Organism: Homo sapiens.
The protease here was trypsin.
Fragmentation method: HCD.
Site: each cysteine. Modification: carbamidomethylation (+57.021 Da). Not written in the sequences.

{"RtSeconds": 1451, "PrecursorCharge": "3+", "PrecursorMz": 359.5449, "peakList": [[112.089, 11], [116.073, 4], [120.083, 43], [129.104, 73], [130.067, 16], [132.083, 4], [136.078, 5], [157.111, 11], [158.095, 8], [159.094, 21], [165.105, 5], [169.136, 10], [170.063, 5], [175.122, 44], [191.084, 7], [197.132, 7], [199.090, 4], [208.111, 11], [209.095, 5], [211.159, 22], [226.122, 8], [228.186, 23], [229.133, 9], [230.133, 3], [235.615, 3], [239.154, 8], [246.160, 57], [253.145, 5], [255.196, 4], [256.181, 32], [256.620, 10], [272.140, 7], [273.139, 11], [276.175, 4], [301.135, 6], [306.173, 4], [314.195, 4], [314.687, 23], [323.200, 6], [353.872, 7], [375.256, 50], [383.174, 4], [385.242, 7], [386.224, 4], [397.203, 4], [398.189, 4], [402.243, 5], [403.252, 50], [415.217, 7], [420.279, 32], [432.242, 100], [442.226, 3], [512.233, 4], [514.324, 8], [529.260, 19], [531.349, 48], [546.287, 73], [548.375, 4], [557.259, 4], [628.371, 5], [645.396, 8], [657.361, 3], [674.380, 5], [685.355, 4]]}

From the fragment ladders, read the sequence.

The precursor at m/z 359.5449 with charge 3+ has a neutral mass of 1075.613 Da.

y-ion ladder, read starting at the C-terminus, from H2O plus a proton (19.018):
y1 175.122: +156.104 = R
y2 246.160: +71.038 = A
y3 432.242: +186.082 = W
y4 546.287: +114.045 = N
y5 674.380: +128.093 = K
Remaining mass between the last y ion and MH+: 402.24 = a stretch that the mass alone does not identify

The b ladder begins at 1.007 (a proton) and is read from the N-terminus:
b2 256.181: +255.174 = a gap that fits R + V (order open)
b3 403.252: +147.071 = F
b4 531.349: +128.097 = K
b5 645.396: +114.047 = N
Mass difference, last b ion to MH+ minus H2O: 413.21 = a stretch that the mass alone does not identify

These singly charged ions give only part of the sequence: <gap 255.174>FKNWAR.

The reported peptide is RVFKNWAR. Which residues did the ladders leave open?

- RV: calculated 255.170, observed 255.174
Peptide mass: 1075.604 Da (calculated).

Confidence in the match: 99%
Identified fragments: imm. R-NH3 = 112.09; imm. F = 120.08; y1-H2O = 157.11; y1-NH3 = 158.10; imm. W = 159.09; y1 = 175.12; y3-NH3 2+ = 208.11; a2 = 228.19; y2-NH3 = 229.13; b2-NH3 = 239.15; y2 = 246.16; b2 = 256.18; int NW-CO = 273.14; int FK = 276.18; int NW = 301.14; b5-H2O 2+ = 314.20; b5-NH3 2+ = 314.69; b5 2+ = 323.20; precursor-NH3 3+ = 353.87; a3 = 375.26; b3-H2O = 385.24; b3-NH3 = 386.22; b3 = 403.25; y3-NH3 = 415.22; y3 = 432.24; b4-NH3 = 514.32; y4-NH3 = 529.26; b4 = 531.35; y4 = 546.29; b5-NH3 = 628.37; b5 = 645.40; y5-NH3 = 657.36; y5 = 674.38